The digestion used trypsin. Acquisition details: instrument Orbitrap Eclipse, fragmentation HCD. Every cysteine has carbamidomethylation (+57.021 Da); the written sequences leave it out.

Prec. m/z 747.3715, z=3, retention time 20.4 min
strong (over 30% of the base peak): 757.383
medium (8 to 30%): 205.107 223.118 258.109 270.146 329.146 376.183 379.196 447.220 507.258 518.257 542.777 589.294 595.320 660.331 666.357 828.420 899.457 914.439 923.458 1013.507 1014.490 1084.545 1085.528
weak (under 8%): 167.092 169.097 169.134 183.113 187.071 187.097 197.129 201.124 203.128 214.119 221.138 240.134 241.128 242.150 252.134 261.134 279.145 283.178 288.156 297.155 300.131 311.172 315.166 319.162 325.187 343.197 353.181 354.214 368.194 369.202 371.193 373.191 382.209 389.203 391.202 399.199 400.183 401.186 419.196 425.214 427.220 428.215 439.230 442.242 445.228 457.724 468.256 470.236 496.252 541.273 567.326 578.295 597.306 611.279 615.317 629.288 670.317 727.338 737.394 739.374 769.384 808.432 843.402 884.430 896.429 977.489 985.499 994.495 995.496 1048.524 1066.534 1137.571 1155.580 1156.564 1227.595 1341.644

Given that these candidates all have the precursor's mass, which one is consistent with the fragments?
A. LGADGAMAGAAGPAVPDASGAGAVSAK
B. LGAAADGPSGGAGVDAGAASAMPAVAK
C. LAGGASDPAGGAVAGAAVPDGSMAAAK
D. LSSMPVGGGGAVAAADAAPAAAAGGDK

The answer is D. Series b and y, matched ions: 1 for A, 1 for B, 2 for C and 24 for D.

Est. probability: 0.99
Fragment assignments: {"y9": 757.383, "y10": 828.420, "y12": 1014.490, "b11": 914.439, "y9++": 379.196, "b12": 1013.507, "y7": 589.294, "y11": 899.457, "y5": 447.220, "y13": 1085.528, "b13": 1084.545, "b3-H2O": 270.146, "internal AAD": 258.109, "y8": 660.331, "y6": 518.257, "internal AAAD": 329.146, "y4": 376.183, "internal AAP": 240.134, "internal PVGG": 311.172, "b12-H2O": 995.496, "y14": 1156.564, "b3": 288.156, "b13-H2O": 1066.534, "internal AP": 169.097, "internal PAAAA": 382.209, "b4-H2O": 401.186, "y15": 1227.595, "b11-H2O": 896.429, "internal AD": 187.071, "b4": 419.196, "b14": 1155.580, "b6": 615.317, "y9-H2O": 739.374, "b10": 843.402, "a4": 391.202, "b2": 201.124, "b6-H2O": 597.306, "internal VGG": 214.119, "y3": 319.162, "internal PVGGGG": 425.214, "b14-H2O": 1137.571, "internal PAAAAG": 439.230, "b16": 1341.644, "internal PV-CO": 169.134, "internal PV": 197.129, "internal PVGGG": 368.194, "internal AVA": 242.150, "b2-H2O": 183.113}